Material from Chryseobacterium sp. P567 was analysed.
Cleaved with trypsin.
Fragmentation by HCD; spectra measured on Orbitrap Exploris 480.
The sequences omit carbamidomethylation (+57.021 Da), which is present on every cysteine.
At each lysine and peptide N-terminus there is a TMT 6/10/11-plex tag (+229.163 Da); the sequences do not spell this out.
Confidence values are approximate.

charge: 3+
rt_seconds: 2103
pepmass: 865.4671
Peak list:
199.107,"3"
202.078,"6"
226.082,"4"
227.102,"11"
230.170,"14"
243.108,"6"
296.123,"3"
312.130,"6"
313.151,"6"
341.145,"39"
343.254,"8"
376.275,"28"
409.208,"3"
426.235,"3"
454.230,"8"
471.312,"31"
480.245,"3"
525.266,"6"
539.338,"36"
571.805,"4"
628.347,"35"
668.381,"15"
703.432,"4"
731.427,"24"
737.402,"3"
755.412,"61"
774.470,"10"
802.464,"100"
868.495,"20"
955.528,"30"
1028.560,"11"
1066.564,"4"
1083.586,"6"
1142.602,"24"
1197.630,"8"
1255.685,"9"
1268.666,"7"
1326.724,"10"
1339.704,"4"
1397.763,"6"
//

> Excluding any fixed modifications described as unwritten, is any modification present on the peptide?
Modifications to report: none.

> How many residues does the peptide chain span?
It has 19 residues.

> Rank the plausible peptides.
LQPYAPENLAANQSISEYK - 0.99

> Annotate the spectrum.
199.11 internal PE-CO | 227.10 internal PE | 230.17 tag ion | 243.11 internal NQ | 341.15 internal PEN | 343.25 b1 | 376.28 y1 | 426.24 y5-NH3^2 | 454.23 internal PENL | 471.31 b2 | 525.27 internal PENLA | 539.34 y2 | 668.38 y3 | 703.43 a4 | 731.43 b4 | 737.40 y4-H2O | 755.41 y4 | 774.47 a5 | 802.46 b5 | 868.50 y5 | 955.53 y6 | 1028.56 b7 | 1066.56 y7-NH3 | 1083.59 y7 | 1142.60 b8 | 1197.63 y8 | 1255.69 b9 | 1268.67 y9 | 1326.72 b10 | 1339.70 y10 | 1397.76 b11

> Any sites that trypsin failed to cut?
There are none.

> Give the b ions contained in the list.
b1, b2, b4, b5, b7, b8, b9, b10 and b11.